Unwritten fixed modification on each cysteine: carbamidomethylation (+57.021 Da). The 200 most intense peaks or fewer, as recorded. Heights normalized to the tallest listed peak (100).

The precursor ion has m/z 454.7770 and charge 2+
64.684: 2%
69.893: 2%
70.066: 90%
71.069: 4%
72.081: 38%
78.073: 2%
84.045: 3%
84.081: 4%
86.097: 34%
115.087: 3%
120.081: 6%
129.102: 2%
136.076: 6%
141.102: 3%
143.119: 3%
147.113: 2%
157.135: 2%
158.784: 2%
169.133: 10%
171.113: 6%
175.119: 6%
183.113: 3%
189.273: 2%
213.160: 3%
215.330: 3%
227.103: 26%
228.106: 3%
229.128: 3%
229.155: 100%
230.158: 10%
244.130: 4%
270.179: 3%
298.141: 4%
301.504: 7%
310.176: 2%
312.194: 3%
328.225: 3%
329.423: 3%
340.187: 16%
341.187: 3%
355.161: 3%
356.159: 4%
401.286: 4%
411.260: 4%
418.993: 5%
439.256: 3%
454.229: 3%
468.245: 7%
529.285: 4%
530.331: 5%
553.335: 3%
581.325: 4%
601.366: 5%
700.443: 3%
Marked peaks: 70.066 (imm P); 71.069 (imm P isotope); 72.081 (imm V); 84.045 (imm E-H2O); 86.097 (imm L/I); 143.119 (a2); 171.113 (b2); 213.160 (internal IV); 227.103 (internal PE); 228.106 (internal PE isotope); 229.155 (y2); 230.158 (y2 isotope); 298.141 (internal APE); 328.225 (y3); 340.187 (internal PEI); 341.187 (internal PEI isotope); 355.161 (internal GAPE); 439.256 (internal PEIV); 468.245 (b5); 553.335 (a6); 581.325 (b6)
Plausible peptides:
1. LGAPEIVPL | fairly confident
Mods: none; Elemental formula: C43H73N9O12; Calculated monoisotopic mass: 907.5379 Da; Backbone bonds with an ion: 4 of 8; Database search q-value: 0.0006; Taxon: Streptomyces peucetius; Neutral mass: 907.539 Da; Order not shown by the fragments: L1-G2, A3-E5, P8-L9

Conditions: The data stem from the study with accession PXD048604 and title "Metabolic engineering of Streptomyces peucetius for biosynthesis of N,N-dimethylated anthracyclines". Sample origin: Streptomyces peucetius subsp. caesius. enzyme=trypsin. Mass spectrometer Q Exactive HF, fragmentation HCD.